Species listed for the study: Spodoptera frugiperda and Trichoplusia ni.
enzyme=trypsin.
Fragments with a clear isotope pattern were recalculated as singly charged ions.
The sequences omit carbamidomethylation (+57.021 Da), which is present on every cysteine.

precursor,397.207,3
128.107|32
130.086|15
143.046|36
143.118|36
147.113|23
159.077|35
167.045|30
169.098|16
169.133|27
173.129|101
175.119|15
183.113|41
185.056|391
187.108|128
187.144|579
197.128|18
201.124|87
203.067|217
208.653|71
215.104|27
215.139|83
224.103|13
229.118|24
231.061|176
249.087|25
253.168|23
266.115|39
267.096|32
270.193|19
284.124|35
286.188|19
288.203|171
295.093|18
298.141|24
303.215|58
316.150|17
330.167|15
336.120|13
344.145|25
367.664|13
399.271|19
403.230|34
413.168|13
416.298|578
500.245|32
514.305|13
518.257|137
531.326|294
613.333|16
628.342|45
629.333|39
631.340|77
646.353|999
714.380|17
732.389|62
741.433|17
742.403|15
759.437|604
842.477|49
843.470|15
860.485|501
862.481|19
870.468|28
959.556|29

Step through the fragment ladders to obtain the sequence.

Precursor record: m/z 397.207 | charge 3+ | neutral mass 1188.599 Da.

From the C-terminus, the y series, with water plus one proton (19.018) as its origin:
y1 147.113: +128.095 = K
y2 303.215: +156.102 = R
y3 416.298: +113.083 = L/I
y4 531.326: +115.028 = D
y5 646.353: +115.027 = D
y6 759.437: +113.084 = L/I
y7 860.485: +101.048 = T
y8 959.556: +99.071 = V
From the final y ion to the full peptide (MH+): 230.05 = a gap consistent with D + D

What the steps support is [gap 230.05]VTLDDLRK; they leave the rest open. Leu and Ile weigh the same, so both are written L.

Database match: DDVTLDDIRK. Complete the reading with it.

Gap 230.05 -> DD (230.054)
The peptide's calculated mass is 1188.599 Da.

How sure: high, 99%
Assigned peaks: 646.353 y(5), 759.437 y(6), 187.144 internal TL-CO, 416.298 y(3), 860.485 y(7), 531.326 y(4), 203.067 a(2), 231.061 b(2), 187.108 internal DV-CO, 173.129 internal VT-CO, 201.124 internal VT, 215.139 internal TL, 208.653 y(3)^2, 303.215 y(2), 842.477 y(7)-H2O, 628.342 y(5)-H2O, 183.113 internal VT-H2O, 629.333 y(5)-NH3, 500.245 internal DDIR, 959.556 y(8), 215.104 internal DV, 344.145 internal LDD, 229.118 internal LD, 298.141 internal DVT-H2O, 147.113 y(1), 399.271 y(3)-NH3, 270.193 internal IR, 286.188 y(2)-NH3, 197.128 internal TL-H2O, 741.433 y(6)-H2O, 316.150 internal DVT, 330.167 internal TLD, 742.403 y(6)-NH3, 130.086 y(1)-NH3, 413.168 b(4)-H2O